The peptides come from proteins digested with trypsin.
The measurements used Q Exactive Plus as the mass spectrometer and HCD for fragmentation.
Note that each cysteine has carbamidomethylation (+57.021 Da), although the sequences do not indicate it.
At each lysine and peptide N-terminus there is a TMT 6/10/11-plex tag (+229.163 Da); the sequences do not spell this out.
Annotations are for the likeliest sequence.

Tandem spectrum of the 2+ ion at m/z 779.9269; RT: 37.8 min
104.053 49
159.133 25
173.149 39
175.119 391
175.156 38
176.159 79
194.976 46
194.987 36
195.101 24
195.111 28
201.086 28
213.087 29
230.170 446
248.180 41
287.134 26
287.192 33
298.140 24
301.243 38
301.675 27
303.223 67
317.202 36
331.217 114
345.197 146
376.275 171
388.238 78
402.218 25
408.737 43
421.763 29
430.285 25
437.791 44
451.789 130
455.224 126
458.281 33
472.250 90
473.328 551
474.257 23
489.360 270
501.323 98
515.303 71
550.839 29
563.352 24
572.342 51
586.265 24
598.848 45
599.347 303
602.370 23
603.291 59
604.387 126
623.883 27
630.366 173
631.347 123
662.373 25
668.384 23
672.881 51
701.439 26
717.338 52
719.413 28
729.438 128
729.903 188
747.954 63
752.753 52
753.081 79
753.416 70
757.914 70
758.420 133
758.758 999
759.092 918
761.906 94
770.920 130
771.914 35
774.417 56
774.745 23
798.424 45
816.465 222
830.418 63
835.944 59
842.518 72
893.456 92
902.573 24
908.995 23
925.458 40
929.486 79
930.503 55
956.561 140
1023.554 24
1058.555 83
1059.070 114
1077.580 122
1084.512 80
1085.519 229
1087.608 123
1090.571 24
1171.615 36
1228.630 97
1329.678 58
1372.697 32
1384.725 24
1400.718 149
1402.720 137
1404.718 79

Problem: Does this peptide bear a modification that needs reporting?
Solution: No modification to report.

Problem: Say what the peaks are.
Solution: {"y1 +R": 175.119, "y4 +PAE": 472.250, "y5 +M": 603.291, "y6 +N": 717.338, "y7 +L": 830.418, "y8 +V": 929.486, "y10 +IE": 1171.615, "y11 +G": 1228.630, "b1 +T": 331.217, "b2 +G": 388.238, "b3 +I": 501.323, "b4 +E": 630.366, "b5 +V": 729.438, "b6 +L": 842.518, "b7 +N": 956.561, "b8 +M": 1087.608, "b11 +PAE": 1384.725, "y2-NH3": 287.134, "y4-NH3": 455.224, "y5-NH3": 586.265, "a1": 303.223, "a3": 473.328, "a4": 602.370, "a5": 701.439, "prec-H2O²⁺": 770.920, "int(PAE)": 298.140, "immonium M": 104.053, "tag ion": 230.170}

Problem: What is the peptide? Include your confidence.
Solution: TGIEVLNMPAER - 99%
Likely co-fragmented peptide: DLSKPM(+15.99)DFNPDDIK/3 at m/z 780.09, with y1 376.275, b2 458.281, y2 489.360, y3 604.387, y4 719.413, y5 816.465, b4 902.573, y6 930.503, y7 1077.580